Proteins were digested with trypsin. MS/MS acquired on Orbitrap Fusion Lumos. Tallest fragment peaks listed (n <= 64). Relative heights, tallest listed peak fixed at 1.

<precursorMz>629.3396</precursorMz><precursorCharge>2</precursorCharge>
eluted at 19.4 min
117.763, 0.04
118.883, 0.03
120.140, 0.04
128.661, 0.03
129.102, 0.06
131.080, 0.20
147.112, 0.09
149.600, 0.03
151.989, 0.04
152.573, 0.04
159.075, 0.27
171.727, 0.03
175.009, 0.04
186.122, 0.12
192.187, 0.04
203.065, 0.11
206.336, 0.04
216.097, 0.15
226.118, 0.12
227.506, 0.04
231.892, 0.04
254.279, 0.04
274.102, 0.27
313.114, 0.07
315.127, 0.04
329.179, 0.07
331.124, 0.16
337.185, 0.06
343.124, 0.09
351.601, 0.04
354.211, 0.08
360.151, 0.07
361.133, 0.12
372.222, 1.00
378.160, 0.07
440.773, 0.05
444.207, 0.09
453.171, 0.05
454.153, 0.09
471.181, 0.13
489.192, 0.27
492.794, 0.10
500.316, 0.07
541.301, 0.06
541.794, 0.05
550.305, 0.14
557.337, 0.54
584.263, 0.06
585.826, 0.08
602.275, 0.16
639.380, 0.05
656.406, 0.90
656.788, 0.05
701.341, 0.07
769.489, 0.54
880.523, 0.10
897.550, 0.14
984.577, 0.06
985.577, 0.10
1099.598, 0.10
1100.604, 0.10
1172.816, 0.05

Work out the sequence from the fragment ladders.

The precursor ion at m/z 629.3396 carries charge 2+, so its neutral mass is 1256.665 Da.

y ions read from the C-terminal end; the starting point is water plus a proton (19.018):
y1 147.112: +128.094 = K
y3 372.222: +225.110 = perhaps P + Q (order unknown)
y4 500.316: +128.094 = K
y5 557.337: +57.021 = G
y6 656.406: +99.069 = V
y7 769.489: +113.083 = L/I
y8 897.550: +128.061 = Q
y9 984.577: +87.027 = S
y10 1099.598: +115.021 = D
Last y -> MH+ (whole peptide): 158.07 = perhaps A + S, or G + T (order unknown)

b series from the N-terminal end, starting value H+ (1.007):
b2 159.075: +158.068 = perhaps A + S, or G + T (order unknown)
b3 274.102: +115.027 = D
b4 361.133: +87.031 = S
b5 489.192: +128.059 = Q
b6 602.275: +113.083 = L/I
b7 701.341: +99.066 = V

These steps get as far as <gap 158.068>DSQLVGK<gap 225.110>K, leaving the gaps open. Any L could be I.

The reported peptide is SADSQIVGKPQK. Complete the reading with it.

158.068 = SA (calculated 158.069)
225.110 = PQ (calculated 225.111)
The whole peptide comes to 1256.672 Da, against 1256.665 measured.

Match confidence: 0.99
Peak annotations:
  129.102 y1-H2O
  131.080 a2
  147.112 y1
  159.075 b2
  186.122 int. GK
  203.065 int. DS
  216.097 int. SQ
  226.118 int. PQ
  274.102 b3
  313.114 int. DSQ-H2O
  329.179 int. SQI
  331.124 int. DSQ
  343.124 b4-H2O
  354.211 y3-H2O
  361.133 b4
  372.222 y3
  444.207 int. DSQI
  471.181 b5-H2O
  489.192 b5
  492.794 y9²⁺
  500.316 y4
  541.301 y10-H2O²⁺
  541.794 y10-NH3²⁺
  550.305 y10²⁺
  557.337 y5
  584.263 b6-H2O
  585.826 y11²⁺
  602.275 b6
  639.380 y6-NH3
  656.406 y6
  701.341 b7
  769.489 y7
  880.523 y8-NH3
  897.550 y8
  984.577 y9
  1099.598 y10
  1100.604 y10 isotope